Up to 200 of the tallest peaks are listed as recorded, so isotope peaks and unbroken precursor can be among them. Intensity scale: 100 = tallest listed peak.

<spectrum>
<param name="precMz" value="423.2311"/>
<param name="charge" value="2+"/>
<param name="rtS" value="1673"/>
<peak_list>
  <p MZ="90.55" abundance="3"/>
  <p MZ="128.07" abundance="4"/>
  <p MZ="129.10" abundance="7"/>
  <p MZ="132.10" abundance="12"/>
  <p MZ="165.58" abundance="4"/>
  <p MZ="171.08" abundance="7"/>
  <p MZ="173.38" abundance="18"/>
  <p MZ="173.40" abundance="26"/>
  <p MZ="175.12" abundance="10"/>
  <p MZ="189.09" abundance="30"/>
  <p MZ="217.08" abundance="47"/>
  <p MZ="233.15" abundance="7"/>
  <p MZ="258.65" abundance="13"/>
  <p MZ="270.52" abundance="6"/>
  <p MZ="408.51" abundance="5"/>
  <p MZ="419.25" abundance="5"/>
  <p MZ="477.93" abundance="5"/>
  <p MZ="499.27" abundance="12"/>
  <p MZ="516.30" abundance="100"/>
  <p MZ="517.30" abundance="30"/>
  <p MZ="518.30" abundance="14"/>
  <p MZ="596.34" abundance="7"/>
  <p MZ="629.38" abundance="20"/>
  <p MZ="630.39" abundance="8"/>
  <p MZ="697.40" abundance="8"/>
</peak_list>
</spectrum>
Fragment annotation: 175.12: y1 +R | 419.25: y3 +MI | 516.30: y4 +P | 258.65: y4 2+ | 629.38: y5 +I | 217.08: b2 +SE | 499.27: y4-NH3 | 189.09: a2 | 517.30: y4 M+1
Call: SEIPMIR
Est. probability: 99%
Modifications: none
Elemental formula: C36H64N10O11S
Matched intensity: 66%
Bonds covered: 4 of 6
Protein match: Mycothiol S-conjugate amidase (mca4, A0A0D8FSH4)
Position in protein: 60-66
Neutral mass: 844.448 Da
Residues the ladder does not order: S1-E2, M5-I6

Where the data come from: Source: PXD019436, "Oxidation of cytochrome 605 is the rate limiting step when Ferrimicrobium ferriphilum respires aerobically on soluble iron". The sample analysed here came from Ferrimicrobium acidiphilum DSM 19497. Recorded for this sample: run type: fraction series; strain: DSM 19497; material: cells; fraction: basic reverse phase fraction 06. Peptides were generated by digestion with trypsin. MS/MS on Orbitrap Fusion, fragmentation by HCD.